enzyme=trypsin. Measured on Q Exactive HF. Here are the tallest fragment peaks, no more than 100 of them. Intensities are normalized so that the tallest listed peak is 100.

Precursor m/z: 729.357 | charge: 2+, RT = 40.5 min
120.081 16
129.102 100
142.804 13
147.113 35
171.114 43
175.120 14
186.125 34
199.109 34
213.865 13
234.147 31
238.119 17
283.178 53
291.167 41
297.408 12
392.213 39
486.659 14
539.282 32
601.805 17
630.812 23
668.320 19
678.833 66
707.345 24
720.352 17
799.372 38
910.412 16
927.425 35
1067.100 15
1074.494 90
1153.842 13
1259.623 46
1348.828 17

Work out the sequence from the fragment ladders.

A neutral mass of 1456.699 Da follows from the precursor at m/z 729.357 with charge 2+.

In the y series, reading runs from the C-terminus and begins at water plus a proton (19.018):
y1 147.113: +128.095 = K
y2 234.147: +87.034 = S
y3 291.167: +57.020 = G
y4 392.213: +101.046 = T
y5 539.282: +147.069 = F
y6 668.320: +129.038 = E
y7 799.372: +131.052 = M
y8 927.425: +128.053 = Q
y9 1074.494: +147.069 = F
y11 1259.623: +185.129 = a gap that fits G + K (order open)
Taking the last y ion from MH+ leaves 198.08 = a gap that fits P + T (order open)

The steps fix [198.08 Da][185.129 Da]FQMEFTGSK, where a mass stands for residues that they leave open.

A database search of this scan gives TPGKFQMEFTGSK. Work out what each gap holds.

198.08: TP, 198.100 by calculation
185.129: GK, 185.116 by calculation
Total: 1456.702 Da calculated, 1456.699 Da from the precursor.

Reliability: 99%
Peak identities:
  147.113 y1+
  234.147 y2+
  291.167 y3+
  392.213 y4+
  539.282 y5+
  668.320 y6+
  799.372 y7+
  927.425 y8+
  1074.494 y9+
  601.805 y10++
  1259.623 y11+
  678.833 y12++
  199.109 b2+
  129.102 y1-H2O+
  910.412 y8-NH3+
  238.119 b3-H2O+
  171.114 a2+
  720.352 precursor-H2O++
  186.125 internal GK
  283.178 internal PGK
  120.081 imm. F